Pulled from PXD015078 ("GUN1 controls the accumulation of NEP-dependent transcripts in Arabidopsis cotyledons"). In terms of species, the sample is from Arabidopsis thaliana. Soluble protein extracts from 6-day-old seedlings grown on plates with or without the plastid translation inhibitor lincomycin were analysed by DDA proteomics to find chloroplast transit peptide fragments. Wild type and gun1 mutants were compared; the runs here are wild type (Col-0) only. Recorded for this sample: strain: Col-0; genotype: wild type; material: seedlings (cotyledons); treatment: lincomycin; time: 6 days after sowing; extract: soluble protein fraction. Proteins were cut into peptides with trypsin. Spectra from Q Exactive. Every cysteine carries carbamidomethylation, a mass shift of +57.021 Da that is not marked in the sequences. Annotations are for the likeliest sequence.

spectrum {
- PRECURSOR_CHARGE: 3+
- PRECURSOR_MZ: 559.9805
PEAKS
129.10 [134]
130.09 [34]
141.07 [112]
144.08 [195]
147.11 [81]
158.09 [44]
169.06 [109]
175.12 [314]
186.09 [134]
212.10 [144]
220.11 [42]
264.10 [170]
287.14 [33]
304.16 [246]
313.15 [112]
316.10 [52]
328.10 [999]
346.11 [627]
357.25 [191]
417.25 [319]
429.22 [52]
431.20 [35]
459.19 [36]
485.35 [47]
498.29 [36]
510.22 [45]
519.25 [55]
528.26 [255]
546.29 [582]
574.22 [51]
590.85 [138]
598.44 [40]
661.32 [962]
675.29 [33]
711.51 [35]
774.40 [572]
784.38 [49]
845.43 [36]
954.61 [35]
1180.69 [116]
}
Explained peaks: y1 +K at 147.11, y3 +PL at 357.25, y4 +K at 485.35, y5 +L at 598.44, y6 +L at 711.51, y8 +NE at 954.61, y10 +PE at 1180.69, y10 2+ at 590.85, y13 3+ +PNT at 498.29, b2 +AN at 186.09, y1-H2O at 129.10, y1-NH3 at 130.09, b2-NH3 at 169.06, a2 at 158.09
First choice: ANPNTPENELLKPLK (good, 90%)
Modified residues: none | Elemental formula: C74H124N20O24 | Calculated mass: 1676.9097 Da | Mass error: +5.9 ppm | Matched intensity: 16% | Bond coverage: 8 of 14 | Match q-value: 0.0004 | Measured neutral mass: 1676.920 Da | Order not fixed by the main ion series: A1-N2, P3-T5, P6-E7, N8-E9, P13-L14